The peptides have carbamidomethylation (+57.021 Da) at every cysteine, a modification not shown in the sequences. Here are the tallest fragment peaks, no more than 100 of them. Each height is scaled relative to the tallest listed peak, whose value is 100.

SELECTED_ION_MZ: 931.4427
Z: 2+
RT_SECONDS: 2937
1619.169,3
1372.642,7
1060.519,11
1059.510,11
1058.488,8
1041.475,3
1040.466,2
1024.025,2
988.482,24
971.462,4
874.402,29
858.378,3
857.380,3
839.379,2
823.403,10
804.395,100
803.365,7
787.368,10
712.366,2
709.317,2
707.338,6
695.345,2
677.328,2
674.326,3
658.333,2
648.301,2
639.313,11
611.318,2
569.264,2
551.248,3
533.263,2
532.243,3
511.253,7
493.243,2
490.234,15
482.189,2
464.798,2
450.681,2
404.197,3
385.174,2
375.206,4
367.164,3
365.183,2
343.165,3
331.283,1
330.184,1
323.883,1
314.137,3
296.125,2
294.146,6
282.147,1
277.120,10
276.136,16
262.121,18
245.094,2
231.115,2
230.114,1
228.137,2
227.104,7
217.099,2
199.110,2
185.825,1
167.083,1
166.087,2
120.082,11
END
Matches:
- FNLDPESAPSPPSTQQF (secure)
Modifications: none | Protein match: Protein FAM13C (FAM13C, Q8NE31) | Residues: 250-266 | Order not fixed by the main ion series: F1-N2, P5-S7, P12-Q15
Fragment annotation:
| m/z | ion |
|---|---|
| 120.082 | imm. F |
| 166.087 | y1+ |
| 199.110 | PE-CO internal |
| 227.104 | PE internal |
| 228.137 | NL internal |
| 230.114 | TQ internal |
| 245.094 | b2-NH3+ |
| 262.121 | b2+ |
| 276.136 | y2-H2O+ |
| 277.120 | y2-NH3+ |
| 282.147 | PSP internal |
| 294.146 | y2+ |
| 296.125 | PES-H2O internal |
| 314.137 | PES internal |
| 343.165 | NLD internal |
| 375.206 | b3+ |
| 385.174 | PESA internal |
| 404.197 | y3-H2O+ |
| 490.234 | b4+ |
| 511.253 | PPSTQ internal |
| 569.264 | PESAPS internal |
| 639.313 | PPSTQQ internal |
| 707.338 | y6+ |
| 787.368 | y7-NH3+ |
| 803.365 | b7+ |
| 804.395 | y7+ |
| 857.380 | b8-NH3+ |
| 858.378 | b8-NH3+ isotope |
| 874.402 | b8+ |
| 971.462 | b9+ |
| 988.482 | y9+ |
| 1058.488 | b10+ |
| 1059.510 | y10+ |
| 1060.519 | y10+ isotope |
| 1372.642 | y13+ |

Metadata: This sample is of Homo sapiens origin. Fragmentation method: HCD.